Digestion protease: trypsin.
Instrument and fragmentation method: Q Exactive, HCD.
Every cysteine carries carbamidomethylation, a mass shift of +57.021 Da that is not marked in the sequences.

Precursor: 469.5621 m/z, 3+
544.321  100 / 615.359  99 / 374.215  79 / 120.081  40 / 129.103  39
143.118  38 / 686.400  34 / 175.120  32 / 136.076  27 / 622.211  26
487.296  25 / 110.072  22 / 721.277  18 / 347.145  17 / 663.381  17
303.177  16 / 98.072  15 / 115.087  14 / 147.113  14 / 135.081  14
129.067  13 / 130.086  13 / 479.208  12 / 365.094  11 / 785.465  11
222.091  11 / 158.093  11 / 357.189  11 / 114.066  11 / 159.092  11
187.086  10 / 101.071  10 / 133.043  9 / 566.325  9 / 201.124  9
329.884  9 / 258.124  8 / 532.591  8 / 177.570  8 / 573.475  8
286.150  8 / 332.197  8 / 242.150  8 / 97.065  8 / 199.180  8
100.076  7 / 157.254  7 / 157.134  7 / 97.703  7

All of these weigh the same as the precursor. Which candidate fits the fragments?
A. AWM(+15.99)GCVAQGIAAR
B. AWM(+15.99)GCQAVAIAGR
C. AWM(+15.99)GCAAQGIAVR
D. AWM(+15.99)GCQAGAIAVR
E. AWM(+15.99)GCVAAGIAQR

Pick E, AWM(+15.99)GCVAAGIAQR. Number of matched b and y ions: 8 for A, 6 for B, 4 for C, 4 for D and 11 for E.

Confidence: confident, 99%
Fragment matches: 544.321 is y5, 615.359 is y6, 374.215 is y3, 686.400 is y7, 175.120 is y1, 622.211 is b5, 487.296 is y4, 721.277 is b6, 303.177 is y2, 129.067 is AG internal, 365.094 is M(+15.99)GC internal, 785.465 is y8, 158.093 is y1-NH3, 357.189 is y3-NH3, 159.092 is W immonium, 101.071 is Q immonium, 133.043 is C(cam) immonium, 258.124 is b2, 286.150 is y2-NH3, 242.150 is VAA internal